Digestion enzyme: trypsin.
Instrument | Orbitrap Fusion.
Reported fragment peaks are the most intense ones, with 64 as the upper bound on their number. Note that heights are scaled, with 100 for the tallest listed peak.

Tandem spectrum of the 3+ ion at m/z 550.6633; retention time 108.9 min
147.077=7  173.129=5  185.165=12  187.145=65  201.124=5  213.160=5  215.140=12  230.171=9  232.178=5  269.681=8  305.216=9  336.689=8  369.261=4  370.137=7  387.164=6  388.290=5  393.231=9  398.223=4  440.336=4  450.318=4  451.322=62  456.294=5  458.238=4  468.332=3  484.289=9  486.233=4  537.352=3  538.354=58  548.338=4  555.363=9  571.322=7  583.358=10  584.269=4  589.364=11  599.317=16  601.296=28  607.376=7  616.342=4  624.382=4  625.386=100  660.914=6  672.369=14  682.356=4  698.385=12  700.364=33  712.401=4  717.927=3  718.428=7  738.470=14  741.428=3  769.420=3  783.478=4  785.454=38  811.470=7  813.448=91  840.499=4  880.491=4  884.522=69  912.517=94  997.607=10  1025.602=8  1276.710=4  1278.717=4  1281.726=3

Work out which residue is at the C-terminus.
K, that is, lysine.

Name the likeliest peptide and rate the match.
TLDDRVLVISSK[TMTpro]
Match confidence: 99%
Not ruled out: none

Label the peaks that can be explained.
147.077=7[none]  173.129=5[int(IS-CO)]  185.165=12[int(VL-CO)]  187.145=65[a(2)]  201.124=5[int(IS)]  213.160=5[int(VL)]  215.140=12[b(2)]  230.171=9[none]  232.178=5[none]  269.681=8[y(2)++]  305.216=9[cleaved tag]  336.689=8[none]  369.261=4[int(RVL)]  370.137=7[none]  387.164=6[int(DDR)]  388.290=5[none]  393.231=9[none]  398.223=4[b(7)-H2O++]  440.336=4[none]  450.318=4[none]  451.322=62[y(1)]  456.294=5[none]  458.238=4[none]  468.332=3[int(RVLV)]  484.289=9[int(DRVL)]  486.233=4[int(DDRV)]  537.352=3[none]  538.354=58[y(2)]  548.338=4[none]  555.363=9[none]  571.322=7[none]  583.358=10[none]  584.269=4[b(5)-NH3]  589.364=11[none]  599.317=16[none]  601.296=28[b(5)]  607.376=7[y(3)-H2O]  616.342=4[none]  624.382=4[none]  625.386=100[y(3)]  660.914=6[y(9)++]  672.369=14[a(6)]  682.356=4[b(6)-H2O]  698.385=12[none]  700.364=33[b(6)]  712.401=4[none]  717.927=3[none]  718.428=7[y(10)++]  738.470=14[y(4)]  741.428=3[none]  769.420=3[none]  783.478=4[none]  785.454=38[a(7)]  811.470=7[none]  813.448=91[b(7)]  840.499=4[none]  880.491=4[none]  884.522=69[a(8)]  912.517=94[b(8)]  997.607=10[a(9)]  1025.602=8[b(9)]  1276.710=4[none]  1278.717=4[none]  1281.726=3[none]

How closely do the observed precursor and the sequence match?
The computed m/z is 550.6634; the error is therefore -0.2 ppm.

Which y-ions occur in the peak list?
y1, y2, y3, y4, y9 and y10.

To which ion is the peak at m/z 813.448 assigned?
Ion b(7) is the peak at m/z 813.448: the first 7 residues (TLDDRVL), charge 1+.

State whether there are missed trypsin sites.
The chain stayed uncut after R5, which makes 1.